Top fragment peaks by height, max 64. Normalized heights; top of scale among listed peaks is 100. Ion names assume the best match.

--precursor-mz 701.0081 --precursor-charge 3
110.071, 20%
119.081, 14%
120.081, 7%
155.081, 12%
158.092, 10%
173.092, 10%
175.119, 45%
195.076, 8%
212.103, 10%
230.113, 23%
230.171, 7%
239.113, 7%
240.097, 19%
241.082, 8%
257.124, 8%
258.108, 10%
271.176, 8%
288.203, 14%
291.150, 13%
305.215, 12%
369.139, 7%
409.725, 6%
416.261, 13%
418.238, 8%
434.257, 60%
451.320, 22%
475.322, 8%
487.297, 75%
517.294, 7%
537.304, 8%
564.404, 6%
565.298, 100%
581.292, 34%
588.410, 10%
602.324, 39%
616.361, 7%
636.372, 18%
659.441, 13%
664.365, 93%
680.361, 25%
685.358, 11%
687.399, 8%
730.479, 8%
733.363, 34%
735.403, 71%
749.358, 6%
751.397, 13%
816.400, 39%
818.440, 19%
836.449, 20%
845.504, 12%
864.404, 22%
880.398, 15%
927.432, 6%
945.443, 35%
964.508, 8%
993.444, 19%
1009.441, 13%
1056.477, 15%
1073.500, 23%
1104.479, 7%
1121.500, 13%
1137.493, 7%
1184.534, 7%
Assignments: y1 +R 175.119, y2 +L 288.203, y3 +Q 416.261, y4 +A 487.297, y5 +D 602.324, y6 +M 733.363, y7 +M[+15.9949] 880.398, y8 +E 1009.441, y9 +Q 1137.493, b1 +[+304.2071]-E 434.257, b2 +M 565.298, b3 +V 664.365, b4 +A 735.403, b5 +T 836.449, b6 +Q 964.508, y1-NH3 158.092, y2-NH3 271.176, y7-CH4SO 816.400, y8-CH4SO 945.443, y9-CH4SO 1073.500, b5-H2O 818.440, a2 537.304, a3 636.372, AT-H2O internal 155.081, AT internal 173.092, TQ-H2O internal 212.103, TQ internal 230.113, QE-H2O internal 240.097, QQ internal 257.124, QE internal 258.108, intact tag 305.215
Potential peptides:
- [+304.2071]-EMVATQQEM[+15.9949]MDAQLR	0.70
- [+304.2071]-EMVATQQEMM[+15.9949]DAQLR	0.30
Localization is not certain.
Protein match: NADH dehydrogenase [ubiquinone] 1 beta subcomplex subunit 7 (NDUFB7, P17568)
Organism: Homo sapiens

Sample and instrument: Taxon: Homo sapiens. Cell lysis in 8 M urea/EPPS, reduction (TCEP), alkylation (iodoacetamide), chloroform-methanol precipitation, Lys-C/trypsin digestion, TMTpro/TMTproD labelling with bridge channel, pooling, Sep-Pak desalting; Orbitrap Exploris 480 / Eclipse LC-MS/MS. Experimental condition: material: cells. Digestion of the proteins employed trypsin. The experiment used HCD for fragmentation.